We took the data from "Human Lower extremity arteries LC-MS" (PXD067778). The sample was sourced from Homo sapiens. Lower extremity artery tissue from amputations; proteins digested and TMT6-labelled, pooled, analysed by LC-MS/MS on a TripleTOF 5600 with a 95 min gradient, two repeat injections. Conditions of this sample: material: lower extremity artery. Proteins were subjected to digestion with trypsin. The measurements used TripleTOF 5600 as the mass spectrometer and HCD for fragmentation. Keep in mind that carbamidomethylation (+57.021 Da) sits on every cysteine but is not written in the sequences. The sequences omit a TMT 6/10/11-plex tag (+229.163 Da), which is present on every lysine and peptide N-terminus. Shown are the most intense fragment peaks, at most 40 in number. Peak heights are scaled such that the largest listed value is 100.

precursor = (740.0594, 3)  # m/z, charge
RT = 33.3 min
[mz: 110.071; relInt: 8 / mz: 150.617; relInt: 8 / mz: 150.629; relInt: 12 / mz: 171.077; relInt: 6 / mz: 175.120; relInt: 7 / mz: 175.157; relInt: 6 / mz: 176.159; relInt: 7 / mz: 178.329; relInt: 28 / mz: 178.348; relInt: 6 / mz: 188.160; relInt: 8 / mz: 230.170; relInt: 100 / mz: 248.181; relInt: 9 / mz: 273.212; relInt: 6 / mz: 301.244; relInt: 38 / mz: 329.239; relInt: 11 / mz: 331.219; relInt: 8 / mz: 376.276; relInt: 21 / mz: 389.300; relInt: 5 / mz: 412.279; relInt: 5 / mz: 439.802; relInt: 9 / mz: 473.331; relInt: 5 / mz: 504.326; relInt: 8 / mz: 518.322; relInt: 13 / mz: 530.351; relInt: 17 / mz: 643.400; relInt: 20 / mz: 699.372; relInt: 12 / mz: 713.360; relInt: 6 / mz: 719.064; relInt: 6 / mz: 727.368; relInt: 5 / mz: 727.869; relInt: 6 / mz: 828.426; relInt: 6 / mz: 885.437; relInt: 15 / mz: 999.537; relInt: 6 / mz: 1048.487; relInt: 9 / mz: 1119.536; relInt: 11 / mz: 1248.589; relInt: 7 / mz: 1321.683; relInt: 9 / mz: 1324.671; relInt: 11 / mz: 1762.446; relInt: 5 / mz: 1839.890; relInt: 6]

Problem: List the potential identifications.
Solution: VM[Oxidation]KHEAYGECYK, 99%

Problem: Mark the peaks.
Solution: 110.071: imm(H); 230.170: whole tag; 301.244: a1; 329.239: b1; 376.276: y1; 412.279: b2-CH4SO; 699.372: y3; 885.437: y5; 1119.536: y7; 1248.589: y8

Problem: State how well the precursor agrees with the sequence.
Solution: We calculate m/z 740.0583, so the error is +1.5 ppm.

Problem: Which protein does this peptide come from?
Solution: Collagen alpha-2(VI) chain (COL6A2, P12110), residues 237 to 248.

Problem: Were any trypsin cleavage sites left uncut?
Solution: Count: 1. Location: after K3.

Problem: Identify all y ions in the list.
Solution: y1, y3, y5, y7 and y8.